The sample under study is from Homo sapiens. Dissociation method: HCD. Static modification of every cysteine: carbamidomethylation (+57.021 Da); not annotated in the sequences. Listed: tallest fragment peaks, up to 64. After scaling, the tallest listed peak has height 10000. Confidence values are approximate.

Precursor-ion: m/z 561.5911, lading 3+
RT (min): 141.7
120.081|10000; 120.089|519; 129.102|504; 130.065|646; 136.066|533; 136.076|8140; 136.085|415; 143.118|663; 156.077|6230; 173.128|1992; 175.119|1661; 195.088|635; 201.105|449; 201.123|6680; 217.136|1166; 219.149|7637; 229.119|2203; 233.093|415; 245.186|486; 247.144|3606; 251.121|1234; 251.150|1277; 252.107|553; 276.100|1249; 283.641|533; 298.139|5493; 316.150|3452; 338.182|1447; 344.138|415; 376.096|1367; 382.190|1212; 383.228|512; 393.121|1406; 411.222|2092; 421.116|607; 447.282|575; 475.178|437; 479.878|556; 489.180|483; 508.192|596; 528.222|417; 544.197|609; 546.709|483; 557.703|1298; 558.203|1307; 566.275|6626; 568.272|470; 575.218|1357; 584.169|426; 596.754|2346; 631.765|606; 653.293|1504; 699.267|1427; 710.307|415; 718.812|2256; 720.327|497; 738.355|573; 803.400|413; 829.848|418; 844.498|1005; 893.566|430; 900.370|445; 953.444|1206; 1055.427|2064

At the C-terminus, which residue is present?
Histidine (H).

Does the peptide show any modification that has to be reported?
Nope.

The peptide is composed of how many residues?
Number of residues: 14.

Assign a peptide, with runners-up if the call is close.
FVMLHNLEHSMGMH (99%)

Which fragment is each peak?
m/z 120.081: imm(F)
m/z 156.077: y1
m/z 219.149: a2
m/z 247.144: b2
m/z 276.100: internal SMG
m/z 344.138: y3
m/z 382.190: internal MLH
m/z 475.178: y4
m/z 528.222: y9(2+)
m/z 544.197: y5-H2O
m/z 596.754: y10(2+)
m/z 653.293: y11(2+)
m/z 699.267: y6
m/z 710.307: y12-NH3(2+)
m/z 718.812: y12(2+)
m/z 1055.427: y9

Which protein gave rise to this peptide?
Cathepsin S (CTSS, P25774), residues 58 to 71.

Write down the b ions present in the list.
b2.

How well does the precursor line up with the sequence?
We calculate m/z 561.5915, so the error is -0.7 ppm.